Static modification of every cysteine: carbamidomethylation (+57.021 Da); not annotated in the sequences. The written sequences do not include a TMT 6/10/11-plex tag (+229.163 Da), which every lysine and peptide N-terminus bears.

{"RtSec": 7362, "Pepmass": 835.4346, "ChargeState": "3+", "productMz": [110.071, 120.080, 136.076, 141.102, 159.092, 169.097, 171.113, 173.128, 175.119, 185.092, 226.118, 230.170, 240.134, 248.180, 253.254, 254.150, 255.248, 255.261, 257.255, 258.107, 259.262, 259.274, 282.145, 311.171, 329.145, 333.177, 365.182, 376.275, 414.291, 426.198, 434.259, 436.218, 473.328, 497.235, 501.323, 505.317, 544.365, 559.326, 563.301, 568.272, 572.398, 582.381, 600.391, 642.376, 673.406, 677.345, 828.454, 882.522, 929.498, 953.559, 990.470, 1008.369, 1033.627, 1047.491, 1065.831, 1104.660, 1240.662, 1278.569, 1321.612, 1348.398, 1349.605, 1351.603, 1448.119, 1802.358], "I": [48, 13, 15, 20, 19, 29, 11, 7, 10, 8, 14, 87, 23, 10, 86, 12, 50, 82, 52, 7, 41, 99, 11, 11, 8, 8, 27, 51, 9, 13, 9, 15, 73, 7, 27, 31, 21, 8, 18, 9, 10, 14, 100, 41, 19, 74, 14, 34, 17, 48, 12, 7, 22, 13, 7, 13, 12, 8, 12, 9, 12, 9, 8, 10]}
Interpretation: GFENPSEGSSGALLTWHEK
Conf.: 0.99
Monoisotopic mass: 2503.2749 Da
Precursor error: +2.8 ppm
Bonds covered: 12 of 18
From protein: Actin-related protein 2/3 complex subunit 5 (MGAL_10B032881, A0A8B6DAL8)
Protein positions: 112-130
Neutral mass: 2503.282 Da
Order not fixed by the main ion series: G1-F2, P5-E7, S9-G11
Annotation: Imm-H at 110.07, Imm-F at 120.08, Imm-W at 159.09, intact tag at 230.17, y1 at 376.28, b2 at 434.26, y2 at 505.32, b3 at 563.30, y3 at 642.38, b4 at 677.35, y4 at 828.45, y5 at 929.50, b7 at 990.47, b8 at 1047.49, b11 at 1278.57, a12 at 1321.61, b12 at 1349.61

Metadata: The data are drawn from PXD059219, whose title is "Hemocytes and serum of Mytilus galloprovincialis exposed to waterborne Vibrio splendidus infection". The sample is from Mytilus galloprovincialis. Conditions of this sample: run type: fraction series; material: hemocytes; tmt mix: 5 control and 5 Vibrio splendidus infected pools; fraction: high pH fraction 5. The peptides result from digestion with trypsin. MS instrument: LTQ Orbitrap Elite.